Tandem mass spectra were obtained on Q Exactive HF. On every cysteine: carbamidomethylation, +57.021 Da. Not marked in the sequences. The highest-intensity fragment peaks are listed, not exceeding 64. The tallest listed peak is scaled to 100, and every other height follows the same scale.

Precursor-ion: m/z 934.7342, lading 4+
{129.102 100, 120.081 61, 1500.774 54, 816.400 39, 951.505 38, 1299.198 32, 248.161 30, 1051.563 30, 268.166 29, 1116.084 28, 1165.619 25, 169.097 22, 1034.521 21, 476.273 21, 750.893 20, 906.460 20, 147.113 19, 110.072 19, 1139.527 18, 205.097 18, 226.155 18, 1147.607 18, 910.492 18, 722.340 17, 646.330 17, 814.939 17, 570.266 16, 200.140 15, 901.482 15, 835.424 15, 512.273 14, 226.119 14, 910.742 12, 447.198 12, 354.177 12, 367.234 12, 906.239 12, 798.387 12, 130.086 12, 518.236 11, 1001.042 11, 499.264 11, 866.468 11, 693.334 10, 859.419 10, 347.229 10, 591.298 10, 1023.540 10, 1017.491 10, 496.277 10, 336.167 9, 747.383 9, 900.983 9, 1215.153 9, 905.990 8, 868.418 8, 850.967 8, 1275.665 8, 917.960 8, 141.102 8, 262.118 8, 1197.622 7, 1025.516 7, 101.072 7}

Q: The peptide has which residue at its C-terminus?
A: Lysine, K.

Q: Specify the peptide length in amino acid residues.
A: 35 residues.

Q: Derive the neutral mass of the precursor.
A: The m/z less the proton mass (1.00728), all multiplied by 4, is 3734.908 Da.

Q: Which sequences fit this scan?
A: FGGGQAKTS(+79.97)PKPAVVETVTTAKPQQIQALMDEVTK
Conf.: fairly high

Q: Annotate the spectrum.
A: 101.07 Imm-Q; 120.08 Imm-F; 129.10 y1-H2O; 130.09 y1-NH3; 141.10 int(PA-CO); 147.11 y1; 169.10 int(PA); 200.14 int(AK); 205.10 b2; 226.12 int(PQ); 226.16 int(PK); 248.16 y2; 262.12 b3; 268.17 int(PAV); 347.23 y3; 354.18 int(PQQ); 367.23 int(PAVV); 447.20 b5; 476.27 y4; 496.28 int(PAVVE); 518.24 b6; 570.27 b11^2; 591.30 y5; 646.33 b7; 722.34 y6; 747.38 b8; 750.89 y13^2; 814.94 y14^2; 816.40 b9-H3PO4; 835.42 y7; 859.42 b17-H2O^2; 866.47 y24^3; 868.42 b17^2; 900.98 y16^2; 901.48 y16^2 isotope; 906.46 y8; 917.96 b18^2; 951.51 y17^2; 1001.04 y18^2; 1017.49 y9-NH3; 1034.52 y9; 1051.56 y19^2; 1116.08 y20^2; 1139.53 b11; 1147.61 y10; 1165.62 y21^2; 1215.15 y22^2; 1275.67 y11; 1299.20 y24^2; 1500.77 y13

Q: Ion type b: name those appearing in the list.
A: b2, b3, b5, b6, b7, b8, b11, b17 and b18.

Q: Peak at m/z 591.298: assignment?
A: Peak at m/z 591.298, assigned y5: the last 5 residues (DEVTK), charge 1+.

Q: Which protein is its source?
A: Methionine--tRNA ligase, cytoplasmic (MARS1, P56192), residues 817 to 851.

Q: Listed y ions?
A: y1, y2, y3, y4, y5, y6, y7, y8, y9, y10, y11, y13, y14, y16, y17, y18, y19, y20, y21, y22 and y24.